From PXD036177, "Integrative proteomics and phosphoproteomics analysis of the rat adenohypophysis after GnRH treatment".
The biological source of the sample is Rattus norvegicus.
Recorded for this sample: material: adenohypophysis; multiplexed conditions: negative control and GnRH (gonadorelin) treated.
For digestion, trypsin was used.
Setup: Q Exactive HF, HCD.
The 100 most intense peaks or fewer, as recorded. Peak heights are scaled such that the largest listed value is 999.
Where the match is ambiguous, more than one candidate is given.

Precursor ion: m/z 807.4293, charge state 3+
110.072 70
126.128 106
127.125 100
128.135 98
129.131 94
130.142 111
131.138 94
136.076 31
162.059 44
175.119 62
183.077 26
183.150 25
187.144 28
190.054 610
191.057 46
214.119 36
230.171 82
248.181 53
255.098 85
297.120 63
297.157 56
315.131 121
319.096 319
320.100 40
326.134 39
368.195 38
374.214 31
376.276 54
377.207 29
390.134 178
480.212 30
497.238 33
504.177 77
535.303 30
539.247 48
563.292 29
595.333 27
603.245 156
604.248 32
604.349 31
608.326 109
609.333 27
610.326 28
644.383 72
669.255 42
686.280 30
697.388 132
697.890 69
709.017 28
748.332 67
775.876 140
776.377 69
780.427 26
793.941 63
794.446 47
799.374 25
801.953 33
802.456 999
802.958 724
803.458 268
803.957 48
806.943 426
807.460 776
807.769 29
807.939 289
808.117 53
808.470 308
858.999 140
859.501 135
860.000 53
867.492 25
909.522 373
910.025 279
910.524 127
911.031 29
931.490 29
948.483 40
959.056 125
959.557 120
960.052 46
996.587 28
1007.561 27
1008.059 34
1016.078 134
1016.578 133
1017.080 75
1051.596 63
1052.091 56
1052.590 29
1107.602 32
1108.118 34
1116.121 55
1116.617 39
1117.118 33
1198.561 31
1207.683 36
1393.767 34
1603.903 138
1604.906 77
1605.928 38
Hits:
  (ac)-M(ox)EANVTIPIWQNK(tmt)PHGAAR: near certain, 99%
Mods: acetylation on the N-terminus, oxidation on M1 and a TMT 6/10/11-plex tag on K13
Molecular formula: C104[13C]4H171N30[15N]O30S
Monoisotopic mass: 2419.2633 Da
Bond coverage: 12 of 18
Neutral mass: 2419.266 Da
Order not shown by the fragments: P8-I9, Q11-K13, P14-H15, G16-A18
Fragment annotation: y1 = 175.119 | y4 = 374.214 | y6 = 608.326 | y9 = 1207.683 | y9²⁺ = 604.349 | y10 = 1393.767 | y10²⁺ = 697.388 | y12 = 1603.903 | y12²⁺ = 802.456 | y13²⁺ = 858.999 | y14²⁺ = 909.522 | y15²⁺ = 959.056 | y16²⁺ = 1016.078 | y17²⁺ = 1051.596 | y18²⁺ = 1116.121 | b1 = 190.054 | b2 = 319.096 | b3 = 390.134 | b4 = 504.177 | b5 = 603.245 | y12-NH3²⁺ = 793.941 | y16-NH3²⁺ = 1007.561 | y18-NH3²⁺ = 1107.602 | b2-CH4SO = 255.098 | b3-CH4SO = 326.134 | b5-CH4SO = 539.247 | b6-H2O = 686.280 | b7-H2O = 799.374 | a1 = 162.059 | int(NV) = 214.119 | int(EAN-H2O) = 297.120 | int(EAN) = 315.131 | int(PIWQNK(tmt)) = 996.587 | immonium H = 110.072 | cleaved tag = 230.171 | reporter ion = 126.128 | reporter ion = 127.125 | reporter ion = 128.135 | reporter ion = 129.131 | reporter ion = 130.142 | reporter ion = 131.138 | b1+i = 191.057 | b2+i = 320.100 | b5+i = 604.248 | y6+i = 609.333 | y10²⁺+i = 697.890 | y12-NH3²⁺+i = 794.446 | y12²⁺+i = 802.958 | y12²⁺+2i = 803.458 | y12²⁺+3i = 803.957 | y13²⁺+i = 859.501 | y13²⁺+2i = 860.000 | y14²⁺+i = 910.025 | y14²⁺+2i = 910.524 | y14²⁺+3i = 911.031 | y15²⁺+i = 959.557 | y15²⁺+2i = 960.052 | y16-NH3²⁺+i = 1008.059 | y16²⁺+i = 1016.578 | y16²⁺+2i = 1017.080 | y17²⁺+i = 1052.091 | y17²⁺+2i = 1052.590 | y18²⁺+i = 1116.617 | y18²⁺+2i = 1117.118 | y12+i = 1604.906